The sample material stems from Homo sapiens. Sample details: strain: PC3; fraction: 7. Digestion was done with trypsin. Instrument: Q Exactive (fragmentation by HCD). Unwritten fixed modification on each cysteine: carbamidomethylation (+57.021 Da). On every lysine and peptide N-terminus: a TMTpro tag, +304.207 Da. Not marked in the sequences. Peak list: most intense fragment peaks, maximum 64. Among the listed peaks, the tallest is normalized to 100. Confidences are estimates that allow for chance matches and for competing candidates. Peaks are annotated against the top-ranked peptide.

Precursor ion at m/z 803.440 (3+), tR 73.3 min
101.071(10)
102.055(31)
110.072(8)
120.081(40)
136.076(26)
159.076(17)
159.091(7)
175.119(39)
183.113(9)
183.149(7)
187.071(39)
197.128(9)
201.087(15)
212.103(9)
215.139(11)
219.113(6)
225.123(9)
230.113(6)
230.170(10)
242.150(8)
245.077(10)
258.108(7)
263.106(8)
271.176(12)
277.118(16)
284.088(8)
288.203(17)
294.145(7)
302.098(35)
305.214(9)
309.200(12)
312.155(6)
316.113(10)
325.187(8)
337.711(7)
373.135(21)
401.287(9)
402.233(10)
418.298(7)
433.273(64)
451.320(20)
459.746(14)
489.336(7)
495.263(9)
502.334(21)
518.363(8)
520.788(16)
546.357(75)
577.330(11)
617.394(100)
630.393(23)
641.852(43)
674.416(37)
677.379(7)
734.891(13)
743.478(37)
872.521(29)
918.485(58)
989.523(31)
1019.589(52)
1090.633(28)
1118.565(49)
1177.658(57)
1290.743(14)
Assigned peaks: 175.12 is y1, 288.20 is y2, 401.29 is y3, 502.33 is y4, 630.39 is y5, 743.48 is y6, 872.52 is y7, 1019.59 is y8, 1090.63 is y9, 1177.66 is y10, 1290.74 is y11, 433.27 is b1, 546.36 is b2, 617.39 is b3, 674.42 is b4, 918.49 is b6, 989.52 is b7, 1118.57 is b8, 271.18 is y2-NH3, 518.36 is a2, 159.08 is internal SA, 187.07 is internal GE, 197.13 is internal TI-H2O, 201.09 is internal AE, 212.10 is internal QT-H2O, 215.14 is internal TI, 219.11 is internal AF, 230.11 is internal QT, 242.15 is internal LQ, 245.08 is internal ED, 258.11 is internal AGE, 277.12 is internal FE, 284.09 is internal GED-H2O, 302.10 is internal GED, 316.11 is internal EDA, 373.14 is internal AGED, 101.07 is immonium Q, 102.06 is immonium E, 120.08 is immonium F, 305.21 is intact tag
Sequence: QLAGEDAEISAFELQTILR (prob. 99%)
Mods: only the fixed ones | Chemical formula: C100[13C]7H175N25[15N]2O35 | Matched intensity: 79% | Bond coverage: 17 of 18 | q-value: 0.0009 | Protein: Calpain-2 catalytic subunit (CAPN2, P17655) | Cleavage: one end was not made by the enzyme